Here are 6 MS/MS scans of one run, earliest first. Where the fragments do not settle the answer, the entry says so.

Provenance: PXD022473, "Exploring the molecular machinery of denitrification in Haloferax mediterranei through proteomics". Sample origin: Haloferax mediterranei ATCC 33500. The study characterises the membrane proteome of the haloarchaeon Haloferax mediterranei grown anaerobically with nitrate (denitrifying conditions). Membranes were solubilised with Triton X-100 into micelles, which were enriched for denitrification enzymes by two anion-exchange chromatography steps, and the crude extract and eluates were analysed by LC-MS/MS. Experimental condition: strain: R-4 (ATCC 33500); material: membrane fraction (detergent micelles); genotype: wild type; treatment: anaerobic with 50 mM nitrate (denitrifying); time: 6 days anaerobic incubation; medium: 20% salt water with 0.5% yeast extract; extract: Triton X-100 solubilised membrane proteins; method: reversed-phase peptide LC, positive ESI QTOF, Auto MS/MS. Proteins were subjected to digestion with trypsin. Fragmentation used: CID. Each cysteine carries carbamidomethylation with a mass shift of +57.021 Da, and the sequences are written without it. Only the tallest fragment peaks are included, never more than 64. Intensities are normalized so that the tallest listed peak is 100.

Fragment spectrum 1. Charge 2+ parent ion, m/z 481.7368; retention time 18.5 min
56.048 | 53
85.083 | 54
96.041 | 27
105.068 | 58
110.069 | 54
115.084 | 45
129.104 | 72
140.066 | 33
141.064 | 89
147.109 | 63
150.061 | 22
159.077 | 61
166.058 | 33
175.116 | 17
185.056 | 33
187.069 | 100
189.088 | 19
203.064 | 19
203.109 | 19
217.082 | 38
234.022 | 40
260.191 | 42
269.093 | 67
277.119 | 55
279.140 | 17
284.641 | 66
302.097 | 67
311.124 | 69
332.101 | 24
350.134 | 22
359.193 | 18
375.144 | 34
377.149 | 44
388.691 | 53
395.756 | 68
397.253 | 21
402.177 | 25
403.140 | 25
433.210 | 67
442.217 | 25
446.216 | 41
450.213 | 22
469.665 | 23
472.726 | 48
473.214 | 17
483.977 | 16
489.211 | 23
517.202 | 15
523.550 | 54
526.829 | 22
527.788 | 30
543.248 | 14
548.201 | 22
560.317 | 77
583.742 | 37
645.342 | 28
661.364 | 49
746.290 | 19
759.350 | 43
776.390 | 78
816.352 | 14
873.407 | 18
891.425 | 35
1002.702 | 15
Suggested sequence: ADDTYHLK
Match confidence: 90%
Could also be: none close
Interpreted peaks:
56.048 | 53 ?
85.083 | 54 ?
96.041 | 27 ?
105.068 | 58 ?
110.069 | 54 imm. H
115.084 | 45 ?
129.104 | 72 ?
140.066 | 33 ?
141.064 | 89 ?
147.109 | 63 ?
150.061 | 22 ?
159.077 | 61 a2
166.058 | 33 ?
175.116 | 17 ?
185.056 | 33 ?
187.069 | 100 b2
189.088 | 19 ?
203.064 | 19 ?
203.109 | 19 ?
217.082 | 38 ?
234.022 | 40 ?
260.191 | 42 ?
269.093 | 67 ?
277.119 | 55 ?
279.140 | 17 ?
284.641 | 66 ?
302.097 | 67 b3
311.124 | 69 ?
332.101 | 24 ?
350.134 | 22 ?
359.193 | 18 ?
375.144 | 34 ?
377.149 | 44 ?
388.691 | 53 ?
395.756 | 68 ?
397.253 | 21 y3
402.177 | 25 TYH internal
403.140 | 25 b4
433.210 | 67 ?
442.217 | 25 ?
446.216 | 41 y7 2+
450.213 | 22 ?
469.665 | 23 ?
472.726 | 48 precursor-H2O 2+
473.214 | 17 precursor-NH3 2+
483.977 | 16 ?
489.211 | 23 ?
517.202 | 15 DTYH internal
523.550 | 54 ?
526.829 | 22 ?
527.788 | 30 ?
543.248 | 14 ?
548.201 | 22 b5-H2O
560.317 | 77 y4
583.742 | 37 ?
645.342 | 28 ?
661.364 | 49 y5
746.290 | 19 ?
759.350 | 43 ?
776.390 | 78 y6
816.352 | 14 b7
873.407 | 18 y7-H2O
891.425 | 35 y7
1002.702 | 15 ?

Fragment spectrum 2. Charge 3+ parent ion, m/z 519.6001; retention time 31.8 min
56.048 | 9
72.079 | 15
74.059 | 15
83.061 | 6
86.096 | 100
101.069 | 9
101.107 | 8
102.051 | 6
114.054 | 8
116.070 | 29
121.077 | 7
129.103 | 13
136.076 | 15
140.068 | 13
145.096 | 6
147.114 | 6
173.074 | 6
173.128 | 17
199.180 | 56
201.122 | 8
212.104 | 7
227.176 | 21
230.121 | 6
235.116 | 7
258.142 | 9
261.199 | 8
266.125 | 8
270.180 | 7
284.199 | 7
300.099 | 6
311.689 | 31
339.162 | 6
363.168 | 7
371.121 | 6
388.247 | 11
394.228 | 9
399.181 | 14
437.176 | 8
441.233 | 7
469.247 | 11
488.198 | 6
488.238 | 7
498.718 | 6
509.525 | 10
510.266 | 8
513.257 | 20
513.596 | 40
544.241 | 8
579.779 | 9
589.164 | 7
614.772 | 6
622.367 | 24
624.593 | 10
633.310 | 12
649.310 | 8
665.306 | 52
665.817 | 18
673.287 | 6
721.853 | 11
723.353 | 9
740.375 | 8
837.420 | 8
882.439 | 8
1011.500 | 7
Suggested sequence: ILTAM(ox)ESGDPHQLK as its M+1 isotope
Match confidence: 35%
Could also be: none close
Interpreted peaks:
56.048 | 9 ?
72.079 | 15 ?
74.059 | 15 y1 2+
83.061 | 6 ?
86.096 | 100 imm. L/I
101.069 | 9 ?
101.107 | 8 imm. K
102.051 | 6 ?
114.054 | 8 ?
116.070 | 29 ?
121.077 | 7 ?
129.103 | 13 y1-H2O
136.076 | 15 ?
140.068 | 13 ?
145.096 | 6 ?
147.114 | 6 y1
173.074 | 6 ?
173.128 | 17 ?
199.180 | 56 a2
201.122 | 8 ?
212.104 | 7 ?
227.176 | 21 b2
230.121 | 6 ?
235.116 | 7 ?
258.142 | 9 ?
261.199 | 8 ?
266.125 | 8 HQ internal
270.180 | 7 ?
284.199 | 7 ?
300.099 | 6 ?
311.689 | 31 y5 2+
339.162 | 6 ?
363.168 | 7 ?
371.121 | 6 ?
388.247 | 11 ?
394.228 | 9 ?
399.181 | 14 ?
437.176 | 8 ?
441.233 | 7 y8 2+
469.247 | 11 ?
488.198 | 6 ?
488.238 | 7 ?
498.718 | 6 ?
509.525 | 10 ?
510.266 | 8 ?
513.257 | 20 precursor-H2O 3+
513.596 | 40 precursor-NH3 3+
544.241 | 8 ?
579.779 | 9 ?
589.164 | 7 ?
614.772 | 6 ?
622.367 | 24 y5
624.593 | 10 ?
633.310 | 12 y12-CH4SO 2+
649.310 | 8 ?
665.306 | 52 y12 2+
665.817 | 18 ?
673.287 | 6 ?
721.853 | 11 y13 2+
723.353 | 9 ?
740.375 | 8 ?
837.420 | 8 ?
882.439 | 8 ?
1011.500 | 7 ?

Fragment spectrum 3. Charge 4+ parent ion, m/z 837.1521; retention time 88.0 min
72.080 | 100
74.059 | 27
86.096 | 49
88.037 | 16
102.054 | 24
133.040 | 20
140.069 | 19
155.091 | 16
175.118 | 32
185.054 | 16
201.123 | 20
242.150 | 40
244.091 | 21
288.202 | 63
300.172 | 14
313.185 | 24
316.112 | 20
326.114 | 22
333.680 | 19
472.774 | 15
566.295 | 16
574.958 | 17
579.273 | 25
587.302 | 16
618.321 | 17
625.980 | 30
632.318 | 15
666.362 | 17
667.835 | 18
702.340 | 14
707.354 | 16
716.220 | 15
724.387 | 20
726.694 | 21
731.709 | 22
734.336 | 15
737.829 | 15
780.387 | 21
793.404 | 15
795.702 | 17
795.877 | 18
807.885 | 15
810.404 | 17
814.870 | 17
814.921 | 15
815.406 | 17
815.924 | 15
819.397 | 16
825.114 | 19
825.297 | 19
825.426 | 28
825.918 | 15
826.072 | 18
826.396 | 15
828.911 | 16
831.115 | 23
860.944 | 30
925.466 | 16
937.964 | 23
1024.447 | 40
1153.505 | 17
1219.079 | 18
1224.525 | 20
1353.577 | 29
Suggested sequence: IQALGGVPHASMATLSDAATVEAEDEDVYDIR as its M+1 isotope
Match confidence: 90%
Could also be: none close
Interpreted peaks:
72.080 | 100 imm. V
74.059 | 27 imm. T
86.096 | 49 imm. L/I
88.037 | 16 ?
102.054 | 24 imm. E
133.040 | 20 ?
140.069 | 19 ?
155.091 | 16 ?
175.118 | 32 y1
185.054 | 16 ?
201.123 | 20 LS internal
242.150 | 40 b2
244.091 | 21 ?
288.202 | 63 y2
300.172 | 14 ?
313.185 | 24 b3
316.112 | 20 AED internal
326.114 | 22 ?
333.680 | 19 ?
472.774 | 15 b10 2+
566.295 | 16 y4
574.958 | 17 ?
579.273 | 25 ?
587.302 | 16 ?
618.321 | 17 ?
625.980 | 30 ?
632.318 | 15 ?
666.362 | 17 ?
667.835 | 18 b14 2+
702.340 | 14 ?
707.354 | 16 ?
716.220 | 15 ?
724.387 | 20 b15 2+
726.694 | 21 ?
731.709 | 22 ?
734.336 | 15 ?
737.829 | 15 ?
780.387 | 21 y6
793.404 | 15 ?
795.702 | 17 ?
795.877 | 18 ?
807.885 | 15 ?
810.404 | 17 ?
814.870 | 17 ?
814.921 | 15 ?
815.406 | 17 ?
815.924 | 15 ?
819.397 | 16 ?
825.114 | 19 ?
825.297 | 19 ?
825.426 | 28 b17 2+
825.918 | 15 ?
826.072 | 18 ?
826.396 | 15 ?
828.911 | 16 ?
831.115 | 23 ?
860.944 | 30 b18 2+
925.466 | 16 ?
937.964 | 23 b20-H2O 2+
1024.447 | 40 y8
1153.505 | 17 y9
1219.079 | 18 ?
1224.525 | 20 y10
1353.577 | 29 y11

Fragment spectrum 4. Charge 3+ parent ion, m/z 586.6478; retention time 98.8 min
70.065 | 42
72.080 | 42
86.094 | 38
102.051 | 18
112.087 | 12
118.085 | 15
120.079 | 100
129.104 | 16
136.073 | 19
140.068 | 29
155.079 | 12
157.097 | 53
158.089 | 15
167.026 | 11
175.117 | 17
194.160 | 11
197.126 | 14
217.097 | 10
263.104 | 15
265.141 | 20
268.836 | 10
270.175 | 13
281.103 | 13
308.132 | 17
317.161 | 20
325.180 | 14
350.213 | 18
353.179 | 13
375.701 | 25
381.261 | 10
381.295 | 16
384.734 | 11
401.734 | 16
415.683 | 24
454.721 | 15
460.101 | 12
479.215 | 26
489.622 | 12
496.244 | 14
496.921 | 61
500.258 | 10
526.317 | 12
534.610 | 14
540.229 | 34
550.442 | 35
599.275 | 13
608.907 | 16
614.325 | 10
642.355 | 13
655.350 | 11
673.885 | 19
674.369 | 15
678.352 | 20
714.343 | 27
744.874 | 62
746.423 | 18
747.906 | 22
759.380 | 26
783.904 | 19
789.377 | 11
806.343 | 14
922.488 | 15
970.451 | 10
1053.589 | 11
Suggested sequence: unknown

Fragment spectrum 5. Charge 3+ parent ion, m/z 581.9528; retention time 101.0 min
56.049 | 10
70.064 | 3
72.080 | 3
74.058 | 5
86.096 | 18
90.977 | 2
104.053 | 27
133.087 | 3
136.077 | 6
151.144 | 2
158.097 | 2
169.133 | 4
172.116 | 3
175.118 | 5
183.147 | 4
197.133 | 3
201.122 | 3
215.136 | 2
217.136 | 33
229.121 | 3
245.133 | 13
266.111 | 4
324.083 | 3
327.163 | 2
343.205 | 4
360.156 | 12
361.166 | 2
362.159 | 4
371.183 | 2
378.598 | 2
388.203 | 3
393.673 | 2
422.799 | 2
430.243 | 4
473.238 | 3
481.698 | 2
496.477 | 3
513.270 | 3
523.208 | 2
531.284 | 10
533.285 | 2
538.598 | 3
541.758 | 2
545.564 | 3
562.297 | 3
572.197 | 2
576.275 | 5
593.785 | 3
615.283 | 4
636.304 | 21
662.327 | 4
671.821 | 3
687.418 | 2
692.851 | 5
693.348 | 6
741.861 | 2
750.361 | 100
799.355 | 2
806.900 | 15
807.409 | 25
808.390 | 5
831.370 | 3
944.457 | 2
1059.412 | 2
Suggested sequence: MLDLPVYDLMTSPAR + a sodium ion in place of a proton (+21.982 Da) (site open)
Match confidence: 90%
Could also be: none close
Interpreted peaks:
56.049 | 10 ?
70.064 | 3 imm. P
72.080 | 3 imm. V
74.058 | 5 imm. T
86.096 | 18 imm. L/I
90.977 | 2 ?
104.053 | 27 imm. M
133.087 | 3 ?
136.077 | 6 imm. Y
151.144 | 2 ?
158.097 | 2 ?
169.133 | 4 ?
172.116 | 3 ?
175.118 | 5 y1
183.147 | 4 ?
197.133 | 3 ?
201.122 | 3 ?
215.136 | 2 ?
217.136 | 33 a2
229.121 | 3 ?
245.133 | 13 b2
266.111 | 4 ?
324.083 | 3 ?
327.163 | 2 ?
343.205 | 4 y3
360.156 | 12 b3
361.166 | 2 ?
362.159 | 4 ?
371.183 | 2 ?
378.598 | 2 ?
388.203 | 3 y7 2+
393.673 | 2 ?
422.799 | 2 ?
430.243 | 4 y4
473.238 | 3 b4
481.698 | 2 ?
496.477 | 3 ?
513.270 | 3 y5-H2O
523.208 | 2 ?
531.284 | 10 y5
533.285 | 2 ?
538.598 | 3 ?
541.758 | 2 ?
545.564 | 3 ?
562.297 | 3 ?
572.197 | 2 ?
576.275 | 5 precursor-NH3 3+
593.785 | 3 ?
615.283 | 4 ?
636.304 | 21 y11 2+
662.327 | 4 y6
671.821 | 3 ?
687.418 | 2 ?
692.851 | 5 y12 2+
693.348 | 6 y12 2+ iso1
741.861 | 2 y13-NH3 2+
750.361 | 100 y13 2+
799.355 | 2 ?
806.900 | 15 y14 2+
807.409 | 25 y14 2+ iso1
808.390 | 5 ?
831.370 | 3 ?
944.457 | 2 ?
1059.412 | 2 ?

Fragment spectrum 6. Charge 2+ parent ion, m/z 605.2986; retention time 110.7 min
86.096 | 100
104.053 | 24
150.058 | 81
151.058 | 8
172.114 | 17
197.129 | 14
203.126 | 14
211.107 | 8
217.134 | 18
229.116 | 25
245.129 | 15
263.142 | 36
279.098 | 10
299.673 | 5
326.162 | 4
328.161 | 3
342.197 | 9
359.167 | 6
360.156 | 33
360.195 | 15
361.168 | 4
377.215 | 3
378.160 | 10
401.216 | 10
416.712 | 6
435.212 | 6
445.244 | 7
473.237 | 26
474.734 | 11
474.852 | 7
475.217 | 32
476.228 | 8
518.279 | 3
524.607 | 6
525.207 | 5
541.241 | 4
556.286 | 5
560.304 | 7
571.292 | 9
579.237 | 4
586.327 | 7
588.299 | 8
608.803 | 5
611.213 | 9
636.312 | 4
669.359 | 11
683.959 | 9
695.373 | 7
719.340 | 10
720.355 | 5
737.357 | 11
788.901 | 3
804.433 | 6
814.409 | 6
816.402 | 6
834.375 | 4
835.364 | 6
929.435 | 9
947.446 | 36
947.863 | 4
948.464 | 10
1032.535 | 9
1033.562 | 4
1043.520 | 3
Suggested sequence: MLDLPVYDLM
Match confidence: 99%
Could also be: none close
Interpreted peaks:
86.096 | 100 imm. L/I
104.053 | 24 imm. M
150.058 | 81 y1
151.058 | 8 ?
172.114 | 17 ?
197.129 | 14 PV internal
203.126 | 14 ?
211.107 | 8 ?
217.134 | 18 a2
229.116 | 25 LD internal
245.129 | 15 b2
263.142 | 36 y2
279.098 | 10 YD internal
299.673 | 5 ?
326.162 | 4 ?
328.161 | 3 ?
342.197 | 9 ?
359.167 | 6 ?
360.156 | 33 b3
360.195 | 15 ?
361.168 | 4 ?
377.215 | 3 ?
378.160 | 10 y3
401.216 | 10 ?
416.712 | 6 ?
435.212 | 6 ?
445.244 | 7 a4
473.237 | 26 b4
474.734 | 11 ?
474.852 | 7 ?
475.217 | 32 PVYD internal
476.228 | 8 ?
518.279 | 3 ?
524.607 | 6 ?
525.207 | 5 ?
541.241 | 4 y4
556.286 | 5 ?
560.304 | 7 ?
571.292 | 9 ?
579.237 | 4 ?
586.327 | 7 ?
588.299 | 8 PVYDL internal
608.803 | 5 ?
611.213 | 9 ?
636.312 | 4 ?
669.359 | 11 b6
683.959 | 9 ?
695.373 | 7 ?
719.340 | 10 y6-H2O
720.355 | 5 ?
737.357 | 11 y6
788.901 | 3 ?
804.433 | 6 ?
814.409 | 6 b7-H2O
816.402 | 6 ?
834.375 | 4 ?
835.364 | 6 ?
929.435 | 9 b8-H2O
947.446 | 36 b8
947.863 | 4 ?
948.464 | 10 ?
1032.535 | 9 ?
1033.562 | 4 ?
1043.520 | 3 ?